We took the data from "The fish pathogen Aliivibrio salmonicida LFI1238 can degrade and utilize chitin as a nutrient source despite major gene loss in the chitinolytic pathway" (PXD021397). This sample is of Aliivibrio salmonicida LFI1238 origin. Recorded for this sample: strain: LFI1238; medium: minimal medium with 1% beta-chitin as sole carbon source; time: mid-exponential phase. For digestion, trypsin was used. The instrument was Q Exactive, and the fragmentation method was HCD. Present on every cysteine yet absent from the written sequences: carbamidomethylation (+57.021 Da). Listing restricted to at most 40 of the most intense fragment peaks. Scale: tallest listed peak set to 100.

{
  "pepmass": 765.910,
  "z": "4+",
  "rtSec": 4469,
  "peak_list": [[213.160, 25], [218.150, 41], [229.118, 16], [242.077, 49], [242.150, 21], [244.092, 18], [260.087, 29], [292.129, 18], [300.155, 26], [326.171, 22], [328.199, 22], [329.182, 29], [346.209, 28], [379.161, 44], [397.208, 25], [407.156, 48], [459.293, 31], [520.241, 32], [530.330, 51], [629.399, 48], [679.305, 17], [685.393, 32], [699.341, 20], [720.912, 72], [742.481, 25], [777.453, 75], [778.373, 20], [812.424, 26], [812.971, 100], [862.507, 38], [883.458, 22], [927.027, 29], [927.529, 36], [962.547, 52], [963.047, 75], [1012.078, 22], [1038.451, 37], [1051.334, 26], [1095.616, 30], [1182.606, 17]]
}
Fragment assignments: 213.160: internal IV; 218.150: y2; 229.118: internal EV; 242.077: b3-H2O; 242.150: internal LQ; 244.092: internal NE; 260.087: b3; 292.129: internal SGF; 300.155: internal EVA; 328.199: y3-H2O; 329.182: y3-NH3; 346.209: y3; 379.161: a4; 407.156: b4; 459.293: y4; 520.241: b5; 530.330: y5; 629.399: y6; 685.393: y12^2; 720.912: y13^2; 742.481: y7; 777.453: y14^2; 812.971: y15^2; 862.507: y16^2; 927.027: y17^2; 927.529: y17^2 isotope; 962.547: y18^2; 963.047: y18^2 isotope; 1012.078: y19^2; 1038.451: b10
Call: DSGFLGFANEVAEVALAERLNDIVALQAK
Certainty: secure
Modified residues: none; Chemical formula: C136H218N36O44; Calculated monoisotopic mass: 3059.5928 Da; Cleavages seen: 17 of 28; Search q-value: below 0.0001; Protein match: Elongation factor Ts (tsf, B6EK56); Protein positions: 86-114; Observed mass: 3059.611 Da; Order not shown by the fragments: D1-G3, G6-E10, E18-D22, A28-K29